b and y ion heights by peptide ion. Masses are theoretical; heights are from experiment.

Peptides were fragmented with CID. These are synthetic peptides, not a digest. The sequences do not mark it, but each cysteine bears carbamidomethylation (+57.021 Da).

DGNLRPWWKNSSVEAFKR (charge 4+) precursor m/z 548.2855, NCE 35
175.119 = 11 <y1>
225.645 = 4 <y3^2>
261.163 = 29 <y4^2>
287.099 = 11 <b3>
303.214 = 14 <y2>
325.685 = 7 <y5^2>
375.219 = 7 <y6^2>
389.216 = 14 <y10^3>
400.183 = 7 <b4>
418.735 = 7 <y7^2>
450.282 = 43 <y3>
451.242 = 25 <y11^3>
452.227 = 7 <b11^3>
462.251 = 21 <y8^2>
481.237 = 7 <b12^3>
513.251 = 14 <b8^2>
514.260 = 4 <b13^3>
521.319 = 75 <y4>
556.284 = 29 <b5>
557.274 = 14 <b14^3>
577.299 = 7 <b9^2>
583.320 = 43 <y10^2>
597.653 = 18 <y14^3>
629.976 = 11 <b16^3>
634.320 = 7 <b10^2>
635.348 = 100 <y15^3>
650.362 = 64 <y5>
653.337 = 4 <b6>
673.362 = 93 <y16^3>
676.359 = 21 <y11^2>
677.836 = 11 <b11^2>
692.369 = 21 <y17^3>
721.352 = 25 <b12^2>
749.430 = 14 <y6>
769.399 = 7 <y12^2>
770.886 = 7 <b13^2>
817.926 = 11 <y13^2>
835.408 = 25 <b14^2>
836.462 = 18 <y7>
839.416 = 21 <b7>
870.926 = 4 <b15^2>
923.495 = 4 <y8>
1008.508 = 7 <b17^2>
1009.540 = 4 <y16^2>
1025.495 = 32 <b8>
1037.537 = 7 <y9>
1038.050 = 4 <y17^2>

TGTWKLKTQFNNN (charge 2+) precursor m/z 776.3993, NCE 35
247.104 = 6 <y2>
260.124 = 6 <b3>
344.195 = 6 <b6^2>
361.147 = 13 <y3>
446.203 = 19 <b4>
508.215 = 26 <y4>
522.795 = 2 <b9^2>
553.801 = 4 <y9^2>
574.298 = 28 <b5>
596.330 = 9 <b10^2>
636.274 = 19 <y5>
646.841 = 26 <y10^2>
653.351 = 30 <b11^2>
687.382 = 92 <b6>
697.365 = 21 <y11^2>
710.373 = 100 <b12^2>
725.875 = 9 <y12^2>
737.321 = 49 <y6>
815.477 = 51 <b7>
865.416 = 68 <y7>
916.525 = 26 <b8>
978.500 = 89 <y8>
1044.584 = 55 <b9>
1106.595 = 36 <y9>
1191.652 = 43 <b10>
1292.675 = 6 <y10>
1305.695 = 17 <b11>

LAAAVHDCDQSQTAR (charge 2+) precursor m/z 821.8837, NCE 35
256.166 = 4 <b3>
327.203 = 10 <b4>
347.204 = 8 <y3>
419.697 = 2 <b8^2>
426.271 = 9 <b5>
475.262 = 4 <y4>
540.722 = 1 <y9^2>
562.294 = 15 <y5>
563.330 = 33 <b6>
609.252 = 94 <y10^2>
658.786 = 28 <y11^2>
678.357 = 25 <b7>
690.353 = 61 <y6>
694.305 = 33 <y12^2>
699.309 = 2 <b13^2>
729.823 = 55 <y13^2>
734.828 = 3 <b14^2>
765.342 = 12 <y14^2>
805.380 = 32 <y7>
838.388 = 4 <b8>
953.415 = 45 <b9>
965.411 = 45 <y8>
1080.438 = 78 <y9>
1081.473 = 49 <b10>
1168.505 = 2 <b11>
1217.496 = 100 <y10>
1296.564 = 5 <b12>
1316.565 = 9 <y11>
1387.602 = 2 <y12>
1397.611 = 2 <b13>
1458.639 = 1 <y13>
1468.649 = 4 <b14>